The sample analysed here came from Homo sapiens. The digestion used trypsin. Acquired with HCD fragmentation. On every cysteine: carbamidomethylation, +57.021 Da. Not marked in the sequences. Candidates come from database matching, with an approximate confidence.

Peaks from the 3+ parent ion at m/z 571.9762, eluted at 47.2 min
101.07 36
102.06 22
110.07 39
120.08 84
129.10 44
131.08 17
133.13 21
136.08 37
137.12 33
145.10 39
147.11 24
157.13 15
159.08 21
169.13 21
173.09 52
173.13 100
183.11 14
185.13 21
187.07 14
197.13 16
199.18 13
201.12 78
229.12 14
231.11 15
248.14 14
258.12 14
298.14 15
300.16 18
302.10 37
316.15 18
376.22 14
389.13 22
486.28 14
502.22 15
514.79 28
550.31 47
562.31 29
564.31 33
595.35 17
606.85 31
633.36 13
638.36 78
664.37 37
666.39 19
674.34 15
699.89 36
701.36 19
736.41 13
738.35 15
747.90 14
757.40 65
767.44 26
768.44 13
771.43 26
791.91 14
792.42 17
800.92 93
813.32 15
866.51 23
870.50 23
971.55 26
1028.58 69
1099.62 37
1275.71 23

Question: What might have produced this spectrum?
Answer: LSDADLAGPLQKETQK
Posterior probability: 0.99
Next best: none in contention

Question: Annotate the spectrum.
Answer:
147.11 y1
376.22 y3
633.36 y5
971.55 y8
486.28 y8(2+)
1028.58 y9
514.79 y9(2+)
1099.62 y10
550.31 y10(2+)
606.85 y11(2+)
664.37 y12(2+)
699.89 y13(2+)
757.40 y14(2+)
800.92 y15(2+)
201.12 b2
316.15 b3
502.22 b5
129.10 y1-H2O
791.91 y15-H2O(2+)
183.11 b2-H2O
298.14 b3-H2O
173.13 a2
157.13 int LA-CO
159.08 int DA-CO
185.13 int LA
187.07 int DA
229.12 int DL
300.16 int ADL
302.10 int DAD
389.13 int SDAD
101.07 imm(Q)
102.06 imm(E)

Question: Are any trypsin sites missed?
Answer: 1 missed: after K12.